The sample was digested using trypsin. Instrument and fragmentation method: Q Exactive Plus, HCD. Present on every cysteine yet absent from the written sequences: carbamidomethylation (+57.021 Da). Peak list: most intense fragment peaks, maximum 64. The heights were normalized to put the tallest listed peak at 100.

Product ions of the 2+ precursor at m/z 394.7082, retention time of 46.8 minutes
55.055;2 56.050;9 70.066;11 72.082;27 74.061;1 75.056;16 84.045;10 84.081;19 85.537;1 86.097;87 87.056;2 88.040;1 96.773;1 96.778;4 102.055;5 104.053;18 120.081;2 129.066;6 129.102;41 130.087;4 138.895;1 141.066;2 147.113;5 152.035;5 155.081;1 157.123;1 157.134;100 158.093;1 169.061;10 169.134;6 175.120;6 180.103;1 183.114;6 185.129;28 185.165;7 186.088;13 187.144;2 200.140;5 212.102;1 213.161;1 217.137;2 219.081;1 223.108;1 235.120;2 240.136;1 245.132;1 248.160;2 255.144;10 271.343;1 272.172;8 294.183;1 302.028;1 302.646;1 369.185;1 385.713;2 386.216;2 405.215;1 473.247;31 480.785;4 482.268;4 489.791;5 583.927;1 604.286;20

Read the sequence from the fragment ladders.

For precursor m/z 394.7082 and charge 2+: neutral mass 787.402 Da.

Start at 19.018 (water plus a proton) and follow the y series from the C-terminus:
y1 175.120: +156.102 = R
y2 272.172: +97.052 = P
y3 386.216: +114.044 = N
y4 473.247: +87.031 = S
y5 604.286: +131.039 = M
Spacing between the final y ion and MH+: 184.12 = a gap that fits A + L/I (order open)

That gives [184.12]MSNPR; these steps do not settle the rest.

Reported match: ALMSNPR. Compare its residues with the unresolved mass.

AL weighs 184.121, for the gap of 184.12.
Whole peptide: calculated 787.401 Da, measured 787.402.

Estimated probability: 99%
Marked peaks: 157.13 (a2), 86.10 (immonium L/I), 473.25 (y4), 185.13 (b2), 604.29 (y5), 104.05 (immonium M), 70.07 (immonium P), 255.14 (y2-NH3), 272.17 (y2), 175.12 (y1), 217.14 (LM-CO internal), 386.22 (y3), 87.06 (immonium N), 219.08 (MS internal), 302.65 (y5²⁺), 212.10 (NP internal), 158.09 (y1-NH3), 369.19 (y3-NH3), 245.13 (LM internal)